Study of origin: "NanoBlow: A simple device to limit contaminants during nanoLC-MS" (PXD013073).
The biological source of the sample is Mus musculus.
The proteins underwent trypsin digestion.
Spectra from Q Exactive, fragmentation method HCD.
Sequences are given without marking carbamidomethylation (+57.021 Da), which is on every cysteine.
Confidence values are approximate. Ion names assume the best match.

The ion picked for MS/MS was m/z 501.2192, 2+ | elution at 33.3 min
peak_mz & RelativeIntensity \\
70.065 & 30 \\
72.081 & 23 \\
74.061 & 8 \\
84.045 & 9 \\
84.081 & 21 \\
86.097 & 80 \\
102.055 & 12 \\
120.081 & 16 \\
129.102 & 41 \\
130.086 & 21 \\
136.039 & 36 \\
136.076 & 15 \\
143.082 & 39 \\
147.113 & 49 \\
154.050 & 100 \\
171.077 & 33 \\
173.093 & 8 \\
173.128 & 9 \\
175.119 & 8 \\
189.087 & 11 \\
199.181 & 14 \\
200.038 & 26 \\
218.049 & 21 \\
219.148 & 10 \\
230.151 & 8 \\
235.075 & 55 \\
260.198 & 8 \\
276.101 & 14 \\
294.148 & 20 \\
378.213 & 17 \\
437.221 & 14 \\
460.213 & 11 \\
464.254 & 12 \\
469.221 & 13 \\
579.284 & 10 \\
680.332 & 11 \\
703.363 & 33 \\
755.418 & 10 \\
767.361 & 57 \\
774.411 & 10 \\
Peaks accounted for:
  86.097 Imm-L/I
  767.361 y7
  235.075 b2
  147.113 y1
  129.102 y1-18
  171.077 b2-64
  703.363 y7-64
  84.081 Imm-K-17
  130.086 y1-17
  294.148 y2
  469.221 p-64^2
  464.254 y4
  680.332 y6
  579.284 y5
  74.061 Imm-T
  230.151 y2-64
Possible sequences:
1. SM[+15.9949]STDGLM[+15.9949]K [99%]
Mods: oxidation on M2 and oxidation on M8 | Chemical formula: C38H68N10O17S2 | Mass error: +3.3 ppm | Share of listed intensity explained: 50% | Backbone bonds with an ion: 6 of 8 | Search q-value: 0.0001 | Protein match: Citrate synthase, mitochondrial (Cs, Q9CZU6) | Residues: 451-459 | Protein's organism: Mus musculus | Precursor neutral mass: 1000.424 Da | Residues whose order the peaks leave open: S1-M2, G6-L7